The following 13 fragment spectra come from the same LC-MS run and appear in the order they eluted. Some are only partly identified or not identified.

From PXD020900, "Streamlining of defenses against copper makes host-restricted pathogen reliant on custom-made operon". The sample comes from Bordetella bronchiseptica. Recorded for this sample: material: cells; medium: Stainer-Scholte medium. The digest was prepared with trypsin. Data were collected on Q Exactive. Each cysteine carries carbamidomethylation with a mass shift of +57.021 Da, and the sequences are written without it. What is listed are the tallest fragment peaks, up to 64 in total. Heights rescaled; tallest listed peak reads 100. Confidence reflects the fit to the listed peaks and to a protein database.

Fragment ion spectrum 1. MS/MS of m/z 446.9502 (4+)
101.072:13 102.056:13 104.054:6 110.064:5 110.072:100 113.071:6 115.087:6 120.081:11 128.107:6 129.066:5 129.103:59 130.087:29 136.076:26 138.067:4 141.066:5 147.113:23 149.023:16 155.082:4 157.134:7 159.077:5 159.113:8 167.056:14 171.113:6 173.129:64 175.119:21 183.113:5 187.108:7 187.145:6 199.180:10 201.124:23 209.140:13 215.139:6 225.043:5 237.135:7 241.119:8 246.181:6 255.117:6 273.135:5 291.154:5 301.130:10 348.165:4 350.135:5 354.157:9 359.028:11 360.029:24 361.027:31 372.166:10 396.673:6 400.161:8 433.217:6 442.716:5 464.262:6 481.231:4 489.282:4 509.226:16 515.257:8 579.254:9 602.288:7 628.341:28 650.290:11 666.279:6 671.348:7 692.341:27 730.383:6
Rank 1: no confident match

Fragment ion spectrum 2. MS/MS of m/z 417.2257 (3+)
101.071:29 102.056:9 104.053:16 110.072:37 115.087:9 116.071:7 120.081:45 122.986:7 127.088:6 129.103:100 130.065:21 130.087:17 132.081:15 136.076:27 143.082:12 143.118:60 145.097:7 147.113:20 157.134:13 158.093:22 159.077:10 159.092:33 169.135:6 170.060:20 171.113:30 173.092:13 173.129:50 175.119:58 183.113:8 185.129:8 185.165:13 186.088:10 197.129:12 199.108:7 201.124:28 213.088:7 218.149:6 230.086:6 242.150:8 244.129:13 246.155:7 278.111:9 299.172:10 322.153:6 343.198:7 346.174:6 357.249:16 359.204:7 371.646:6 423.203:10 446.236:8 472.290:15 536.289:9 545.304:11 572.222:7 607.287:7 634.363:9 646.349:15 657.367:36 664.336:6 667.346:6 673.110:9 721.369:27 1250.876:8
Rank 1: no peptide assigned

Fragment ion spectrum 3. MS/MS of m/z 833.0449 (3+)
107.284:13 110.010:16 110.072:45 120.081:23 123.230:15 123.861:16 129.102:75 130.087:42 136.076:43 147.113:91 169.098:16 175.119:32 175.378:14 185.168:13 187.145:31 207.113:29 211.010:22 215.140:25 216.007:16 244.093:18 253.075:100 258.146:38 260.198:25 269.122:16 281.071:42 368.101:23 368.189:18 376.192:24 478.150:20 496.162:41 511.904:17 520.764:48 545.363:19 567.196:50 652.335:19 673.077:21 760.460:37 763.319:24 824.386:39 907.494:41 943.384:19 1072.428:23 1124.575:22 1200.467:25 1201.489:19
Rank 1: unknown

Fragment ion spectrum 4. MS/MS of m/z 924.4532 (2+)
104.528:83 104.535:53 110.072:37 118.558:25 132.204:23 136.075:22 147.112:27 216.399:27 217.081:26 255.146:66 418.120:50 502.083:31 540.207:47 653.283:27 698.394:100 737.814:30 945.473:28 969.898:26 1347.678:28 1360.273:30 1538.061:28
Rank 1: unassigned

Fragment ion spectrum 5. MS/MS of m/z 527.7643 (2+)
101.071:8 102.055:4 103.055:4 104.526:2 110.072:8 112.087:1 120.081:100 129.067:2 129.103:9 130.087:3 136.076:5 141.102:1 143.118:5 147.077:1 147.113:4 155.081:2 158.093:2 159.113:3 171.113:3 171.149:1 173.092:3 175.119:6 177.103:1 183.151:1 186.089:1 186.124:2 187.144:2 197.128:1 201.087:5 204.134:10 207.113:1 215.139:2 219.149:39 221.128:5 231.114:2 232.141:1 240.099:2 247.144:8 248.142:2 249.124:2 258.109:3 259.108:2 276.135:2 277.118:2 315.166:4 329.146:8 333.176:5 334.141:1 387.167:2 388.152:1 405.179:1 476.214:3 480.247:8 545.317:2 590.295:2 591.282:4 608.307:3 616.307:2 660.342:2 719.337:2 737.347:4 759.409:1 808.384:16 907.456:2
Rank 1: unknown

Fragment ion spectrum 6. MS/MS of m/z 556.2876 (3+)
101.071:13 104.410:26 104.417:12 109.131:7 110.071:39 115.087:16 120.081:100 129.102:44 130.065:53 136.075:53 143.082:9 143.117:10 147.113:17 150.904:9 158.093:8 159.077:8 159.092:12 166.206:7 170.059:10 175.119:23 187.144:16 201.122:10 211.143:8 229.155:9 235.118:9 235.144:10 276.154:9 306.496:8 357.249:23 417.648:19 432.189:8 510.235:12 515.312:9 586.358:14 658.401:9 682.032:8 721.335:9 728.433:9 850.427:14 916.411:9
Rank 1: NPHSGLDFAAAAGTPIK (90%)
Monoisotopic mass: 1665.8475 Da; Matched intensity: 38%
Assignments:
101.071 13 unassigned
104.410 26 unassigned
104.417 12 unassigned
109.131 7 unassigned
110.071 39 immonium H
115.087 16 unassigned
120.081 100 immonium F
129.102 44 y1-H2O
130.065 53 unassigned
136.075 53 unassigned
143.082 9 unassigned
143.117 10 unassigned
147.113 17 y1
150.904 9 unassigned
158.093 8 unassigned
159.077 8 unassigned
159.092 12 unassigned
166.206 7 unassigned
170.059 10 unassigned
175.119 23 unassigned
187.144 16 unassigned
201.122 10 unassigned
211.143 8 unassigned
229.155 9 unassigned
235.118 9 unassigned
235.144 10 unassigned
276.154 9 unassigned
306.496 8 unassigned
357.249 23 y3
417.648 19 unassigned
432.189 8 unassigned
510.235 12 unassigned
515.312 9 y5
586.358 14 y6
658.401 9 unassigned
682.032 8 unassigned
721.335 9 b7
728.433 9 y8
850.427 14 unassigned
916.411 9 unassigned

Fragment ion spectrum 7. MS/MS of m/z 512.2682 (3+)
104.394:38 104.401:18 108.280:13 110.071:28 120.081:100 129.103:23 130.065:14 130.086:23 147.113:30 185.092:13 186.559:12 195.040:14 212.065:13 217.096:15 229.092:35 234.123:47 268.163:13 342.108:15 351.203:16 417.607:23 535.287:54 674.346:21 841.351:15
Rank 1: KADELRQM(ox)ADTLK (60%)
Assignments:
104.394 38 unassigned
104.401 18 unassigned
108.280 13 unassigned
110.071 28 unassigned
120.081 100 unassigned
129.103 23 y1-H2O
130.065 14 unassigned
130.086 23 y1-NH3
147.113 30 y1
185.092 13 unassigned
186.559 12 unassigned
195.040 14 unassigned
212.065 13 unassigned
217.096 15 unassigned
229.092 35 unassigned
234.123 47 unassigned
268.163 13 unassigned
342.108 15 unassigned
351.203 16 unassigned
417.607 23 unassigned
535.287 54 unassigned
674.346 21 unassigned
841.351 15 unassigned

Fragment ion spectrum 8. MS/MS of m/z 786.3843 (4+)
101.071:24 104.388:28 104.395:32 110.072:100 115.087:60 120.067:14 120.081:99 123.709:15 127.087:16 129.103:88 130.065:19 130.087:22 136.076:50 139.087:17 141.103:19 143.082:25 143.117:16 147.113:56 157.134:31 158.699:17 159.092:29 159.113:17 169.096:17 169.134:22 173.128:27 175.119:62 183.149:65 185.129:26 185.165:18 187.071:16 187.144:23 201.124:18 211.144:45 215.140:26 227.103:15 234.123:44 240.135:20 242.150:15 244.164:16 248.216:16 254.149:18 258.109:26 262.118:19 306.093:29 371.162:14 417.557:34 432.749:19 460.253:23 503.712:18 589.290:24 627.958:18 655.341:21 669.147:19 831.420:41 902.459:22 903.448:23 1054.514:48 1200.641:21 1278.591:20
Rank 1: unassigned

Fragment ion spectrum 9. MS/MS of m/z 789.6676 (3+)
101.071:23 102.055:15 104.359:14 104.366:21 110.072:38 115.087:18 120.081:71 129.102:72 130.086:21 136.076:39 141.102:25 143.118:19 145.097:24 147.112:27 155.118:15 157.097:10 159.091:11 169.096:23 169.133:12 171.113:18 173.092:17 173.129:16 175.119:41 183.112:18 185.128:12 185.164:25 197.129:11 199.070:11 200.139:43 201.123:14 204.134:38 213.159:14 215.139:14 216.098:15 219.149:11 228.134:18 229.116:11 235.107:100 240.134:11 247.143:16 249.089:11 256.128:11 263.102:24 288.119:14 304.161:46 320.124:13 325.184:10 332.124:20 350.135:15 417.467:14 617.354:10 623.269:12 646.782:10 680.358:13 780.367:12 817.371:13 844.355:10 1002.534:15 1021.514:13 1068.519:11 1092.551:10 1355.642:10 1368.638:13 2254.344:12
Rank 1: none found

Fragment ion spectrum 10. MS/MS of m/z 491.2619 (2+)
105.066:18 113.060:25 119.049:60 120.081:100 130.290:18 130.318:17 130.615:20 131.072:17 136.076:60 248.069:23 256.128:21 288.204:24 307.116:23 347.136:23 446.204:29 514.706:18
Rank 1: not identified

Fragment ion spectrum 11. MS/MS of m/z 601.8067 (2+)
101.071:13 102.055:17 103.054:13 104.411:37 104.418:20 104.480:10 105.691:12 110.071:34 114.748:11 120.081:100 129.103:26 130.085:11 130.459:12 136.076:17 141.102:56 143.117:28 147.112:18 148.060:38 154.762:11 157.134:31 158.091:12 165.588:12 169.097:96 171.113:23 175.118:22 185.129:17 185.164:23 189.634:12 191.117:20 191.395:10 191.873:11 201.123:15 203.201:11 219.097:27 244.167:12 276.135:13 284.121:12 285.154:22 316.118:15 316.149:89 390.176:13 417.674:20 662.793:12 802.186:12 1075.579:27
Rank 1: AVNFQVEVPAE (60%)
Assignments:
101.071 13 immonium Q
102.055 17 immonium E
103.054 13 unassigned
104.411 37 unassigned
104.418 20 unassigned
104.480 10 unassigned
105.691 12 unassigned
110.071 34 unassigned
114.748 11 unassigned
120.081 100 immonium F
129.103 26 unassigned
130.085 11 unassigned
130.459 12 unassigned
136.076 17 unassigned
141.102 56 unassigned
143.117 28 a2
147.112 18 unassigned
148.060 38 y1
154.762 11 unassigned
157.134 31 unassigned
158.091 12 unassigned
165.588 12 unassigned
169.097 96 unassigned
171.113 23 b2
175.118 22 unassigned
185.129 17 unassigned
185.164 23 unassigned
189.634 12 unassigned
191.117 20 unassigned
191.395 10 unassigned
191.873 11 unassigned
201.123 15 unassigned
203.201 11 unassigned
219.097 27 y2
244.167 12 unassigned
276.135 13 unassigned
284.121 12 unassigned
285.154 22 b3
316.118 15 unassigned
316.149 89 y3
390.176 13 internal NFQ
417.674 20 unassigned
662.793 12 unassigned
802.186 12 unassigned
1075.579 27 unassigned

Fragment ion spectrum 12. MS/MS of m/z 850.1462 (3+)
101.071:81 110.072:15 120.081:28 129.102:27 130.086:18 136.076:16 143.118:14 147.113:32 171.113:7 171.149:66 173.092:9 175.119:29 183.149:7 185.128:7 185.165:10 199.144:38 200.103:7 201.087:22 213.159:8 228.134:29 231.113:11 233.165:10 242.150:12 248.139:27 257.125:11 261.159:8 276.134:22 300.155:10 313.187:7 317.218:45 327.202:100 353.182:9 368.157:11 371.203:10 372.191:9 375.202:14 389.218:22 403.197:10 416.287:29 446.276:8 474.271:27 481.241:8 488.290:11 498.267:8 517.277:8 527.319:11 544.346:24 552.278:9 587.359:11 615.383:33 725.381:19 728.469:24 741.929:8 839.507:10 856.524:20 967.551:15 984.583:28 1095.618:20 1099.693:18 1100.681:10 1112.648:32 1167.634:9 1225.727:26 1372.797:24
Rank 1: EAVAGTRPWLRPDTLIVSVAAGIR (45%)
Assignments:
101.071 81 unassigned
110.072 15 unassigned
120.081 28 unassigned
129.102 27 unassigned
130.086 18 unassigned
136.076 16 unassigned
143.118 14 unassigned
147.113 32 unassigned
171.113 7 unassigned
171.149 66 unassigned
173.092 9 a2
175.119 29 y1
183.149 7 unassigned
185.128 7 unassigned
185.165 10 unassigned
199.144 38 unassigned
200.103 7 unassigned
201.087 22 b2
213.159 8 unassigned
228.134 29 unassigned
231.113 11 unassigned
233.165 10 unassigned
242.150 12 unassigned
248.139 27 unassigned
257.125 11 unassigned
261.159 8 unassigned
276.134 22 unassigned
300.155 10 b3
313.187 7 unassigned
317.218 45 unassigned
327.202 100 unassigned
353.182 9 b4-H2O
368.157 11 unassigned
371.203 10 unassigned
372.191 9 unassigned
375.202 14 unassigned
389.218 22 unassigned
403.197 10 unassigned
416.287 29 unassigned
446.276 8 unassigned
474.271 27 unassigned
481.241 8 unassigned
488.290 11 unassigned
498.267 8 unassigned
517.277 8 unassigned
527.319 11 unassigned
544.346 24 unassigned
552.278 9 unassigned
587.359 11 unassigned
615.383 33 unassigned
725.381 19 b13++
728.469 24 unassigned
741.929 8 unassigned
839.507 10 unassigned
856.524 20 unassigned
967.551 15 unassigned
984.583 28 unassigned
1095.618 20 unassigned
1099.693 18 y11
1100.681 10 unassigned
1112.648 32 unassigned
1167.634 9 unassigned
1225.727 26 unassigned
1372.797 24 unassigned
Likely co-fragmented peptide: VVQFLQQQLAQVGIK (2+), giving y1 147.11, b2 199.14, y3 317.22, b3 327.20, y4 416.29, b4 474.27, y5 544.35, b5 587.36, y6 615.38, y7 728.47, y8 856.52, y9 984.58, y10 1112.65, y11 1225.73, y12 1372.80

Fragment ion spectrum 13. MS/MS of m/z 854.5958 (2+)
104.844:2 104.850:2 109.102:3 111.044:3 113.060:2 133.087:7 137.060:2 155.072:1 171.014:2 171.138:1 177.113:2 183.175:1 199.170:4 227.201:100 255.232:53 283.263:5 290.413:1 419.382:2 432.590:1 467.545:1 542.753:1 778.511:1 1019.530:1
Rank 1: not identified